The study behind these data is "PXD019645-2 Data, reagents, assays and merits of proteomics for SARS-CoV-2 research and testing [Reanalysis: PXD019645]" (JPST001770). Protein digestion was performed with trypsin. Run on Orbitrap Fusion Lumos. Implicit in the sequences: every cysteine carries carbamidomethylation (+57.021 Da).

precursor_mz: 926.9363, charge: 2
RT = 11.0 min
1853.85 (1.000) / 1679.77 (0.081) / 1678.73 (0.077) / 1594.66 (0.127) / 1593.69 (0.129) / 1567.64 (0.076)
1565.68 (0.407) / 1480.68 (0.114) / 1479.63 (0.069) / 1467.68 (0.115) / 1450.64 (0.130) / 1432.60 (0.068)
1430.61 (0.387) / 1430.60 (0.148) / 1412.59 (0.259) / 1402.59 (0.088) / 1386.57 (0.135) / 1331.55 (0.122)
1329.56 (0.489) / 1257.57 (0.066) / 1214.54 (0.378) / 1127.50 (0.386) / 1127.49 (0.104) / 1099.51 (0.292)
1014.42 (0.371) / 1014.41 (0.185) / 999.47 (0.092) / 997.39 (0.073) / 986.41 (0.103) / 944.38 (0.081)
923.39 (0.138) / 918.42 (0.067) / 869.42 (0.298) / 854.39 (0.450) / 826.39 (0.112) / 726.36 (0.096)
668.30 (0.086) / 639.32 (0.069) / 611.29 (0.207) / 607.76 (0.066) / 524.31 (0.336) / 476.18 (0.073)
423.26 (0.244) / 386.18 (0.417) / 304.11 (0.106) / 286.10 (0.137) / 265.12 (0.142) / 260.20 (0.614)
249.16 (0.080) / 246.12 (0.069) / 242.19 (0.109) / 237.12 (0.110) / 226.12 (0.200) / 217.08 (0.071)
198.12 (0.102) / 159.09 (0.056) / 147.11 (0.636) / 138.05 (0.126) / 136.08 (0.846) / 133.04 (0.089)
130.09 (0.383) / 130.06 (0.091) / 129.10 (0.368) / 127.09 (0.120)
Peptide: DNRPQGWCLSDTYLK (99%)
Molecular formula: C80H121N23O26S
Monoisotopic mass: 1851.8574 Da
Explained intensity: 73%
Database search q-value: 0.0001
Precursor neutral mass: 1851.858 Da
Residues whose order the peaks leave open: N2-R3, P4-Q5
Fragment ions:
  129.10 y1-H2O
  130.09 y1-NH3
  133.04 imm(C(cam))
  136.08 imm(Y)
  147.11 y1
  159.09 imm(W)
  198.12 int(PQ-CO)
  217.08 int(DT)
  226.12 int(PQ)
  237.12 int(TY-CO)
  242.19 y2-H2O
  260.20 y2
  265.12 int(TY)
  286.10 int(SDT-H2O)
  304.11 int(SDT)
  386.18 b3
  423.26 y3
  476.18 int(CLSD)
  524.31 y4
  607.76 b10²⁺
  611.29 b5
  668.30 b6
  726.36 y6
  854.39 b7
  869.42 y14²⁺
  918.42 prec-NH3²⁺
  997.39 b8-NH3
  999.47 y8
  1014.42 b8
  1099.51 a9
  1127.50 b9
  1214.54 b10
  1329.56 b11
  1412.59 b12-H2O
  1430.61 b12
  1467.68 y12
  1565.68 a13
  1593.69 b13